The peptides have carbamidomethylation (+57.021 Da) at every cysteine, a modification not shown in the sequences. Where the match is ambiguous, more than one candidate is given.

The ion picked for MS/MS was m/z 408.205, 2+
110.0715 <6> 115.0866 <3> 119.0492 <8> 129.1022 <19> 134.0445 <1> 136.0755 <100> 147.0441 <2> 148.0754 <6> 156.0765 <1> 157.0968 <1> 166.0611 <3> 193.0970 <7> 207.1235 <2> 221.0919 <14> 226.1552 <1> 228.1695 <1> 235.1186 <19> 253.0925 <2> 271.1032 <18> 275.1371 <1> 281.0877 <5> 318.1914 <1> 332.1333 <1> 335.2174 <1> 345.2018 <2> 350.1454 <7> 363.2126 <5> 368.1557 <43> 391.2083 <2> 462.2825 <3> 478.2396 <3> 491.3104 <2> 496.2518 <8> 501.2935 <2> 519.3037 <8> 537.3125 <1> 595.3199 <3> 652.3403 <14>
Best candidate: YGVKPHD
Assignment confidence: firm, 99%
Formula: C37H54N10O11
Monoisotopic mass: 814.3974 Da
Share of listed intensity explained: 85%
Bonds covered: 6 of 6
From protein: Calponin-1 (CNN1, P51911)
Taxon: Homo sapiens
Order not shown by the fragments: none
Explained peaks: 110.0715 is imm(H), 129.1022 is internal GV-CO, 134.0445 is y1, 136.0755 is imm(Y), 157.0968 is internal GV, 193.0970 is a2, 207.1235 is internal PH-CO, 221.0919 is b2, 226.1552 is internal KP, 228.1695 is internal VK, 235.1186 is internal PH, 253.0925 is y2-H2O, 271.1032 is y2, 350.1454 is y3-H2O, 363.2126 is internal KPH, 368.1557 is y3, 462.2825 is internal VKPH, 478.2396 is y4-H2O, 496.2518 is y4, 595.3199 is y5, 652.3403 is y6

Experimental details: The sample under study is from Homo sapiens. Tandem mass spectra were obtained by HCD.